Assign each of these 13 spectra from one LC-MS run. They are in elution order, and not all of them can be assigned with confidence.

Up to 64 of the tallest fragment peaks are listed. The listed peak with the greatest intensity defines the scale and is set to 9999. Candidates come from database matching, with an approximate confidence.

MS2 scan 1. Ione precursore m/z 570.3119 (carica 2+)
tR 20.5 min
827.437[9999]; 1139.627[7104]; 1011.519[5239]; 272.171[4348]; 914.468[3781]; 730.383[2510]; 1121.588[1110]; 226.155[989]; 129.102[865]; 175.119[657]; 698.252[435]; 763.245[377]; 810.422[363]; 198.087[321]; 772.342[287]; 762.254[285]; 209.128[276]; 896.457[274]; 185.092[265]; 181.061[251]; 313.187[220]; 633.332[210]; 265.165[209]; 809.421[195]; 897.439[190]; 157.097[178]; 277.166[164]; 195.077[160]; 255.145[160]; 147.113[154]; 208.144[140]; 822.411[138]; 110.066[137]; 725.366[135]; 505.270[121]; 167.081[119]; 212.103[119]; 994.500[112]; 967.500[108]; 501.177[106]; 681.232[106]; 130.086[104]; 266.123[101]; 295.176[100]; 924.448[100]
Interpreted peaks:
  175.119 y1+ +R
  505.270 y4+ +TTQ
  633.332 y5+ +Q
  730.383 y6+ +P
  827.437 y7+ +P
  914.468 y8+ +S
  1011.519 y9+ +P
  226.155 b2+ +KP
  313.187 b3+ +S
  809.421 y7-H2O+
  896.457 y8-H2O+
  897.439 y8-NH3+
  994.500 y9-NH3+
  208.144 b2-H2O+
  209.128 b2-NH3+
  295.176 b3-H2O+
  157.097 internal-PS-CO
  167.081 internal-PS-H2O
  185.092 internal-PS
Sequence: KPSPPQTTQR (leaning, 75%)

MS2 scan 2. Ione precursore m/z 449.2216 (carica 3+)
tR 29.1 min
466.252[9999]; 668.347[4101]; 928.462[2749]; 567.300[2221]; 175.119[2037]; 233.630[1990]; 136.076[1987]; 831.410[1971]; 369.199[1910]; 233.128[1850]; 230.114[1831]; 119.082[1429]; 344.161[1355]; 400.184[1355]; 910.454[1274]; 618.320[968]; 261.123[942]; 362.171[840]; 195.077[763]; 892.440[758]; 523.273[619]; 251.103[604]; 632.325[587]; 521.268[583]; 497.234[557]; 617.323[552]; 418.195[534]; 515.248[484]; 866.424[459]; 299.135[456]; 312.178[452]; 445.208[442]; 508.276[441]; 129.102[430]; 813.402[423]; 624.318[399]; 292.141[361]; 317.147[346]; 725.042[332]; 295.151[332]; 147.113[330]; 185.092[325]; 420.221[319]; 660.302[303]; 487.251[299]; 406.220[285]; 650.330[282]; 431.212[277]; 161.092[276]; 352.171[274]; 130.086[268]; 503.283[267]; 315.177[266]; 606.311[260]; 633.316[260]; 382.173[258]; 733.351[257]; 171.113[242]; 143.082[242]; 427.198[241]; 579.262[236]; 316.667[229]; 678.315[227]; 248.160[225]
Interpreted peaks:
  175.119 y1+ +R
  312.178 y2+ +H
  369.199 y3+ +G
  466.252 y4+ +P
  233.630 y4++
  567.300 y5+ +T
  668.347 y6+ +T
  831.410 y7+ +Y
  928.462 y8+ +P
  230.114 b2+ +TQ
  317.147 b3+ +S
  418.195 b4+ +T
  515.248 b5+ +P
  678.315 b6+ +Y
  295.151 y2-NH3+
  352.171 y3-NH3+
  813.402 y7-H2O+
  910.454 y8-H2O+
  299.135 b3-H2O+
  400.184 b4-H2O+
  497.234 b5-H2O+
  660.302 b6-H2O+
  487.251 a5+
  233.128 internal-PY-CO
  261.123 internal-PY
  292.141 internal-PGH
  344.161 internal-TPY-H2O
  362.171 internal-TPY
  136.076 immonium Y
Sequence: TQSTPYTTPGHR (leaning, 75%)

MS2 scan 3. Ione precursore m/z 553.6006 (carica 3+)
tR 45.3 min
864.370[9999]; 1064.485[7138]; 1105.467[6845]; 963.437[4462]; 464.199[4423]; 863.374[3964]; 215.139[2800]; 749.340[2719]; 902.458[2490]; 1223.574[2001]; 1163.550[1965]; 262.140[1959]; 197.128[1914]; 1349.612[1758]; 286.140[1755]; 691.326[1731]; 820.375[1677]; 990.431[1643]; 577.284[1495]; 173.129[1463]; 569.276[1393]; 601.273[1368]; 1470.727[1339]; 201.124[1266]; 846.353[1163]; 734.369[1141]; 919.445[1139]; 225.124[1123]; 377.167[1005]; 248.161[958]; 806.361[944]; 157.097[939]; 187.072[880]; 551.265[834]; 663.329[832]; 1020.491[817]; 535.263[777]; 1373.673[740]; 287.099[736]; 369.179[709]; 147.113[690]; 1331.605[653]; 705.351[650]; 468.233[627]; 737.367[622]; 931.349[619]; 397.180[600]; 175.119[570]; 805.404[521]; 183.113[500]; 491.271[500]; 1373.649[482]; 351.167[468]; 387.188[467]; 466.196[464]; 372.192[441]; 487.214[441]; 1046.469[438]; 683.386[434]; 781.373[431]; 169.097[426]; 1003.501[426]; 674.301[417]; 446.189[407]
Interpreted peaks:
  147.113 y1+ +K
  248.161 y2+ +T
  663.329 y6+
  734.369 y7+ +A
  805.404 y8+ +A
  902.458 y9+ +P
  1003.501 y10+ +T
  1373.673 y14+
  1470.727 y15+ +P
Sequence: GMPPAMATPAAGDKDTK (fairly confident, 90%)
Calculated mass: 1657.7804 Da

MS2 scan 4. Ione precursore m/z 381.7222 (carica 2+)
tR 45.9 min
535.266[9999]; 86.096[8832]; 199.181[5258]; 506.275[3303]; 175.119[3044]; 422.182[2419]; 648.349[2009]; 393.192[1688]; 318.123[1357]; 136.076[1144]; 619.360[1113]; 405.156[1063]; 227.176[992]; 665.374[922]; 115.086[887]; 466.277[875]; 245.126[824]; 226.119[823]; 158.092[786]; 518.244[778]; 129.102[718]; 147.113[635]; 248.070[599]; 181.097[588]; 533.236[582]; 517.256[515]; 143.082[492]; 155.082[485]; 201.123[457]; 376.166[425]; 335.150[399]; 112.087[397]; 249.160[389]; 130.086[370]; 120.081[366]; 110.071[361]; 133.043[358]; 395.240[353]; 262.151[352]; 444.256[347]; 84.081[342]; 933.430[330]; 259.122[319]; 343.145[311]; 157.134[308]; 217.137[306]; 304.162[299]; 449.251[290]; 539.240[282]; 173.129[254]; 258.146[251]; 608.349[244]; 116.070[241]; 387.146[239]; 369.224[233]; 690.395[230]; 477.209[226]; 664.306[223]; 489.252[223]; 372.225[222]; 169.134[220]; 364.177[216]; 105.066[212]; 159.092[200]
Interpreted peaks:
  175.119 y1+ +R
  262.151 y2+ +S
  393.192 y3+ +M
  506.275 y4+ +L
  619.360 y5+ +I
  690.395 y6+ +A
  143.082 b2+ +AA
  158.092 y1-NH3+
  245.126 y2-NH3+
  376.166 y3-NH3+
  489.252 y4-NH3+
  115.086 a2+
  86.096 immonium L/I
  112.087 immonium R-NH3
Sequence: AAILMSR via the M+1 peak (confident, 99%)
Calculated mass: 760.4265 Da
Protein match: Peptidase M20 dimerisation domain-containing protein (g.19009, A0A1B6G8F7)

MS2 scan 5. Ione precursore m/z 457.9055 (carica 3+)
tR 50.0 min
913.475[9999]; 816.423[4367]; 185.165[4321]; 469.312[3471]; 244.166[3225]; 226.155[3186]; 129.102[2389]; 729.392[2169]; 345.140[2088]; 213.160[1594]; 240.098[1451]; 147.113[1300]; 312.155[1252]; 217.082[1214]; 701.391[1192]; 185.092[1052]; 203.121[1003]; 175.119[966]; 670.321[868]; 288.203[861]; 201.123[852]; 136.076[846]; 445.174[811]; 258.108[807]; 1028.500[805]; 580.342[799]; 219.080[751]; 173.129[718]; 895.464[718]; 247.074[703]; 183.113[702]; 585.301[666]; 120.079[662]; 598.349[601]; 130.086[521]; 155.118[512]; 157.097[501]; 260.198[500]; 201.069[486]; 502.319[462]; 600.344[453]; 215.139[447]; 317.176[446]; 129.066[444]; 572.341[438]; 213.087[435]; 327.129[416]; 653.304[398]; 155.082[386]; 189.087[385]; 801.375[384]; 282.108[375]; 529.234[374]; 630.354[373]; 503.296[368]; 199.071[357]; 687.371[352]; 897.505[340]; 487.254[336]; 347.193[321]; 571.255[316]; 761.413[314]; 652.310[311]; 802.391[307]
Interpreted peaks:
  147.113 y1+ +K
  244.166 y2+ +P
  469.312 y4+ +PK
  598.349 y5+ +E
  729.392 y6+ +M
  816.423 y7+ +S
  913.475 y8+ +P
  1028.500 y9+ +D
  213.160 b2+ +IV
  129.102 y1-H2O+
  130.086 y1-NH3+
  226.155 y2-H2O+
  580.342 y5-H2O+
  895.464 y8-H2O+
  185.165 a2+
  157.097 internal-PS-CO
  185.092 internal-PS
  201.069 internal-SM-H2O
  213.087 internal-DP
  219.080 internal-SM
  247.074 internal-MD
  445.174 internal-PSME
  670.321 internal-PSMEPK
Sequence: IVMDPSMEPKPK (confident, 99%)
Calculated mass: 1370.6938 Da
Protein match: Enoyl reductase (ER) domain-containing protein (g.38487, A0A1B6H4T7)

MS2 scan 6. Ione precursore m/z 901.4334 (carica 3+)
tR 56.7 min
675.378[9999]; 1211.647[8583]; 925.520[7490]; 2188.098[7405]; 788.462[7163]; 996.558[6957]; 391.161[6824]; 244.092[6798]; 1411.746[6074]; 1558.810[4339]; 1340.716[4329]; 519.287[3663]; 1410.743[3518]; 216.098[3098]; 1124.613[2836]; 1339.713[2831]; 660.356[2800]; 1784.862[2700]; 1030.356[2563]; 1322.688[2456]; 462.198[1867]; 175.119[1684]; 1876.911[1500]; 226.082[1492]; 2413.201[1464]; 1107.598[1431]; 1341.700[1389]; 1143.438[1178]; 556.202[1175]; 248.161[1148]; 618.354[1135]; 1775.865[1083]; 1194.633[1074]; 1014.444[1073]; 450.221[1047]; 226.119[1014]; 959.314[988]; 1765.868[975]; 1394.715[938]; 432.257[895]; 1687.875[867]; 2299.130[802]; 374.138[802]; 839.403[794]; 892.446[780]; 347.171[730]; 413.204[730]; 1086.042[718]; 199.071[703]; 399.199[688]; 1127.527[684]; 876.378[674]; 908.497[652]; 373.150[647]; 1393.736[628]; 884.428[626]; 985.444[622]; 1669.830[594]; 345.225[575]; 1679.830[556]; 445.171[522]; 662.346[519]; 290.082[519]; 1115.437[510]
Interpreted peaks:
  175.119 y1+ +R
  1775.865 y15+
  1876.911 y16+ +T
  2188.098 y19+ +PTI
  2413.201 y21+ +PQ
  290.082 b2+ +EC(+57.02)
  1086.042 y19-NH3++
  2299.130 y20-NH3+
Sequence: EC(+57.02)PQPTITGISVH(+57.02)ETRPTSEYSR (doubtful, 30%)

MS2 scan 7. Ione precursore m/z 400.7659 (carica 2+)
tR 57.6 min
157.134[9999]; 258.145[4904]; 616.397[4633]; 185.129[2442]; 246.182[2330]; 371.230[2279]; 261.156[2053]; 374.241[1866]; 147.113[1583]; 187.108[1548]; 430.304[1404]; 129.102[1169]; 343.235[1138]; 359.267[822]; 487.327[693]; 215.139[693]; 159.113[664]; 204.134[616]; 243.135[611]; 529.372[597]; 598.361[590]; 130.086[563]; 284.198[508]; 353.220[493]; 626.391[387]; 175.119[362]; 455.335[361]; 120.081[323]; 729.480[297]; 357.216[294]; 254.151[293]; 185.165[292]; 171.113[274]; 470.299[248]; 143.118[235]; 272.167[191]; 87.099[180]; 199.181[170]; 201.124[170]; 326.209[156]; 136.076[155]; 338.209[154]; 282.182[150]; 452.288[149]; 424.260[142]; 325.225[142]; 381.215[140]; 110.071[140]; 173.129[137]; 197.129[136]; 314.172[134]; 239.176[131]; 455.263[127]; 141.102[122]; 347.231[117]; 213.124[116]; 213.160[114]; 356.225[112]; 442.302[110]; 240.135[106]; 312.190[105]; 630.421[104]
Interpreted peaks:
  147.113 y1+ +K
  246.182 y2+ +V
  359.267 y3+ +I
  430.304 y4+ +A
  529.372 y5+ +V
  616.397 y6+ +S
  729.480 y7+ +L
  185.129 b2+ +AL
  371.230 b4+ +SV
  129.102 y1-H2O+
  130.086 y1-NH3+
  254.151 b3-H2O+
  353.220 b4-H2O+
  424.260 b5-H2O+
  157.134 a2+
  343.235 a4+
  143.118 internal-VA-CO
  159.113 internal-SV-CO
  171.113 internal-VA
  173.129 internal-LS-CO
  185.165 internal-IV-CO
  187.108 internal-SV
  201.124 internal-LS
  213.160 internal-IV
  240.135 internal-SVA-H2O
  258.145 internal-SVA
  284.198 internal-VAI
Sequence: ALSVAIVK (confident, 99%)
Calculated mass: 799.5167 Da

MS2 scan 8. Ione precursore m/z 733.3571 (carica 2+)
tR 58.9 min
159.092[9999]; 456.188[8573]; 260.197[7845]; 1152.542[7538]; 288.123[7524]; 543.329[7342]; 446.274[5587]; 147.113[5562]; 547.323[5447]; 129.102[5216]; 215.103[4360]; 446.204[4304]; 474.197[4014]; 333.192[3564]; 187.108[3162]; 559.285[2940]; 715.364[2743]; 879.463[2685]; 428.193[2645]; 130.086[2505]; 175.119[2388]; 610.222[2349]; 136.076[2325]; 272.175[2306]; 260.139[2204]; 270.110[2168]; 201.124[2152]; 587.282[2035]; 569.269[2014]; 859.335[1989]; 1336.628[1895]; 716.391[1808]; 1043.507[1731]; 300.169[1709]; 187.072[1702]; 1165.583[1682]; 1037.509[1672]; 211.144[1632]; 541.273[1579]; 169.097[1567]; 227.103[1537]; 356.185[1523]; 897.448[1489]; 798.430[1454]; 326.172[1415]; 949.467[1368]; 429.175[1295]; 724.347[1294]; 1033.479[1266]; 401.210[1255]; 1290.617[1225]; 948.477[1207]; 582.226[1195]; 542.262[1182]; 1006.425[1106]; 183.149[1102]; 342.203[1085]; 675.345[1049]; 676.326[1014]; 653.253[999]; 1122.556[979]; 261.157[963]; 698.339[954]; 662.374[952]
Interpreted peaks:
  147.113 y1+ +K
  333.192 y2+ +W
  446.274 y3+ +L
  543.329 y4+ +P
  1037.509 y9+
  1152.542 y10+ +N(+0.98)
  215.103 b2+ +VD
  129.102 y1-H2O+
  130.086 y1-NH3+
  187.108 a2+
  724.347 precursor-H2O++
  159.092 immonium W
Sequence: VDVN(+0.98)GDNAHPLWK (confident, 98%)
Calculated mass: 1464.6997 Da

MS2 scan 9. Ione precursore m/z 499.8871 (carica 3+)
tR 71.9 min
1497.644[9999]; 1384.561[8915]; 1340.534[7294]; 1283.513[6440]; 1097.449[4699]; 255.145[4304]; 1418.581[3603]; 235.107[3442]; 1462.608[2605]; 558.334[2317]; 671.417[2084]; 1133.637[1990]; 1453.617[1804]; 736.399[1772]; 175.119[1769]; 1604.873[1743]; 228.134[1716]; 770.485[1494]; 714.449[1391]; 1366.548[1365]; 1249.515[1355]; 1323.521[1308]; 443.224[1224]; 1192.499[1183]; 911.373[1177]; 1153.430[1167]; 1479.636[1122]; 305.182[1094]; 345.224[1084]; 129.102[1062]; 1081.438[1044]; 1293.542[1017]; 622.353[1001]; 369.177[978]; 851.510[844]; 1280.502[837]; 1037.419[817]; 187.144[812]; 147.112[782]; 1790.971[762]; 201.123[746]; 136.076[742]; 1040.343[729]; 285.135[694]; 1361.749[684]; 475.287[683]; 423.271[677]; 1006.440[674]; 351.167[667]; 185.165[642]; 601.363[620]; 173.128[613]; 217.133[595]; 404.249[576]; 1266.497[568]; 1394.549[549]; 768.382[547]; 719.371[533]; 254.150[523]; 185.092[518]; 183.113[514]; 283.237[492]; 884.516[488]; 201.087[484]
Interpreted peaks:
  175.119 y1+ +R
  345.224 y3+ +VA
  911.373 y8+
  1097.449 y9+ +W
  1283.513 y11+ +GE
  1384.561 y12+ +T
  1153.430 b10+
  1323.521 b12+ +VA
  1266.497 y11-NH3+
  1366.548 y12-H2O+
  254.150 b3-H2O+
  187.144 a2+
  1497.644 precursor+
Sequence: LTGEWGPVC(+57.02)DVAR with a calcium ion in place of two protons (+37.947 Da); the site is not settled (fairly confident, 90%)
Protein match: aconitate hydratase (g.37025, A0A1B6G2I2)

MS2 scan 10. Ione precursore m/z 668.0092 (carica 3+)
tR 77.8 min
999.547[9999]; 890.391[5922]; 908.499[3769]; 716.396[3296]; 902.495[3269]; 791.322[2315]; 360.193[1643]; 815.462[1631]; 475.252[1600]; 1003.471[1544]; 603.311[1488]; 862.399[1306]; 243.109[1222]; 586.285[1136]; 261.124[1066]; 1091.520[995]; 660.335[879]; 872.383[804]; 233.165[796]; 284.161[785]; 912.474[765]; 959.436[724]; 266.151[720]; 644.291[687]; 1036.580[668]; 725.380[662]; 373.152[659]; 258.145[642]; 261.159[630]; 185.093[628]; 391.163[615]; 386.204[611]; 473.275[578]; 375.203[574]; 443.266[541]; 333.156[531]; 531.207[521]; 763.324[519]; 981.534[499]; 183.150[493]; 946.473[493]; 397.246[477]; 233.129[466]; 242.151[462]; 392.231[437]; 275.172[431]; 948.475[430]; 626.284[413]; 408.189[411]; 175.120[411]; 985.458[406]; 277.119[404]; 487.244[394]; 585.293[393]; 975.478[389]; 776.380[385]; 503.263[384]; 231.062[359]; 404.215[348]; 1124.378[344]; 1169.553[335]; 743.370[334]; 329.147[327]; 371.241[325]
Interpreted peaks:
  275.172 y2+ +QK
  404.215 y3+ +E
  475.252 y4+ +A
  603.311 y5+ +Q
  716.396 y6+ +L
  815.462 y7+ +V
  902.495 y8+ +S
  999.547 y9+ +P
  231.062 b2+ +DD
  531.207 b5+ +N(+0.98)GK
  791.322 b7+ +PY
  890.391 b8+ +V
  1003.471 b9+ +L
  258.145 y2-NH3+
  386.204 y3-H2O+
  586.285 y5-NH3+
  981.534 y9-H2O+
  872.383 b8-H2O+
  985.458 b9-H2O+
  1169.553 b11-H2O+
  763.324 a7+
  862.399 a8+
  975.478 a9+
  185.093 internal-PS
  233.129 internal-PY-CO
  242.151 internal-LQ
  261.124 internal-PY
  266.151 internal-PSV-H2O
  284.161 internal-PSV
  329.147 internal-QAE
  360.193 internal-PYV
  397.246 internal-VLPS
  473.275 internal-PYVL
Sequence: DDN(+0.98)GKPYVLPSVLQAEQK (fairly confident, 95%)
Calculated mass: 2001.0055 Da
Protein match: Aspartate aminotransferase, mitochondrial (g.38564, A0A1B6GUC4)

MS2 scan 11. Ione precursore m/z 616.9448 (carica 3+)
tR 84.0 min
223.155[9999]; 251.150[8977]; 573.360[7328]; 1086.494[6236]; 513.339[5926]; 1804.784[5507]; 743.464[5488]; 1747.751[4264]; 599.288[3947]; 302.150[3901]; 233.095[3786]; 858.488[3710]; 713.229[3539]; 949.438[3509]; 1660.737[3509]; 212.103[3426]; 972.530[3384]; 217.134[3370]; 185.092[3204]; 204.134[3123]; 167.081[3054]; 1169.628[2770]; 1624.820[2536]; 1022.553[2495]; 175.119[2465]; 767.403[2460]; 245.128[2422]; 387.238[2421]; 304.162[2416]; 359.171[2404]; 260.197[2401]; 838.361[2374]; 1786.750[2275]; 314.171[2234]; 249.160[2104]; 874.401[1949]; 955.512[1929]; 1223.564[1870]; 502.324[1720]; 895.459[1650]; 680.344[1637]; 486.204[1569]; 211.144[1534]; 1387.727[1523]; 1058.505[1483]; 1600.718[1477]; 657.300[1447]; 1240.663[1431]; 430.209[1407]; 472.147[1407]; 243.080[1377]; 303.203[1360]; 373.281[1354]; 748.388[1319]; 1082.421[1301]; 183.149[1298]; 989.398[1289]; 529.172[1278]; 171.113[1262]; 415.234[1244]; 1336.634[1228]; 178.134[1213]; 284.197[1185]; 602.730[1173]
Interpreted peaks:
  175.119 y1+ +R
  767.403 y6+
  895.459 y7+ +Q
  1660.737 y14+
  1747.751 y15+ +S
  713.229 b7+
  1082.421 b10+ +QLQ
  245.128 y2-NH3+
Sequence: TSGGWADQLQYLQTSR and a calcium ion in place of two protons (+37.947 Da), position not fixed by the fragments (tentative, 40%)

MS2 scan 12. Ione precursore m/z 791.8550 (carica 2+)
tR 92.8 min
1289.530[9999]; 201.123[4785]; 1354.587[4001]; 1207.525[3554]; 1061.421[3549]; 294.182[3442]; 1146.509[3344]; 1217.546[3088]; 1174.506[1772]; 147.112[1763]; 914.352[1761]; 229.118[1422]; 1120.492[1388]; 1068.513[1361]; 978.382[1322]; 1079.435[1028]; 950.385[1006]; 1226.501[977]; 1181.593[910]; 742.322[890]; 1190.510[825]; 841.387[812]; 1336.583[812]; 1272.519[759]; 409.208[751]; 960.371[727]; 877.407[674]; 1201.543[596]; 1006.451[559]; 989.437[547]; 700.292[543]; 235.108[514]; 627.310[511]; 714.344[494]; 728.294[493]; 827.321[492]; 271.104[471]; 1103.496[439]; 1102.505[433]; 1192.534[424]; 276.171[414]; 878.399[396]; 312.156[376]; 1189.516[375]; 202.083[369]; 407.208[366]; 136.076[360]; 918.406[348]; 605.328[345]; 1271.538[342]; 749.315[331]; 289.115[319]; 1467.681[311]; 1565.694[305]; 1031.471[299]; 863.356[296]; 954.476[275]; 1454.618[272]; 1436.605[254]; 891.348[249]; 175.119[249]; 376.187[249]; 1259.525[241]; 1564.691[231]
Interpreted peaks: no ion series assigned
Sequence: none found

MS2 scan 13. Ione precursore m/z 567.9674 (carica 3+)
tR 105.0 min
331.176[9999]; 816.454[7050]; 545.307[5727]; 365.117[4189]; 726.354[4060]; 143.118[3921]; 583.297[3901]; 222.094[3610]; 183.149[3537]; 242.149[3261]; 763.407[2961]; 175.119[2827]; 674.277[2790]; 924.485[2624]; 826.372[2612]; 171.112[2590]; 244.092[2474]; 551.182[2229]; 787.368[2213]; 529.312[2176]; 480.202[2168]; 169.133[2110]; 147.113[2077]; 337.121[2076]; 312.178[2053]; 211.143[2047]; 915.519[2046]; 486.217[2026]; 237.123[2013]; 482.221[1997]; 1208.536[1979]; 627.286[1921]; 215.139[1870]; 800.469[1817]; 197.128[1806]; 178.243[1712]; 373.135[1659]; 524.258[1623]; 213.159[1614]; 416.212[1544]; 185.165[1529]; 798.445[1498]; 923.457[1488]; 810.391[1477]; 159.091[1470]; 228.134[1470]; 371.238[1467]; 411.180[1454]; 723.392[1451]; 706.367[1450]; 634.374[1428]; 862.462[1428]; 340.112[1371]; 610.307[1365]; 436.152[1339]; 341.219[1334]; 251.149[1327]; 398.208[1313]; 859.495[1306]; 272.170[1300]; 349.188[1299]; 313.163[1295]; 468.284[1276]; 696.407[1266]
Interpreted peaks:
  147.113 y1+ +K
  349.188 y2+ +W(+15.99)
  545.307 y4+ +PV
  816.454 y7+ +GLT
  915.519 y8+ +V
  244.092 b2+ +NE
  373.135 b3+ +E
  486.217 b4+ +L
  674.277 b6+ +MG
  787.368 b7+ +I
  331.176 y2-H2O+
  798.445 y7-H2O+
  159.091 immonium W
Sequence: NEELMGIVGLTPVW(+15.99)K (leaning, 75%)

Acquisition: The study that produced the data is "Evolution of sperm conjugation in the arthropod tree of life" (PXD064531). Sample details: organism: Cuerna striata; material: spermatostyles (pooled from several males); extract: SDS-PAGE gel slice, in-gel tryptic digest; fraction: gel slice 3. Enzyme used for proteolysis: trypsin. Data acquired on Orbitrap Fusion Lumos.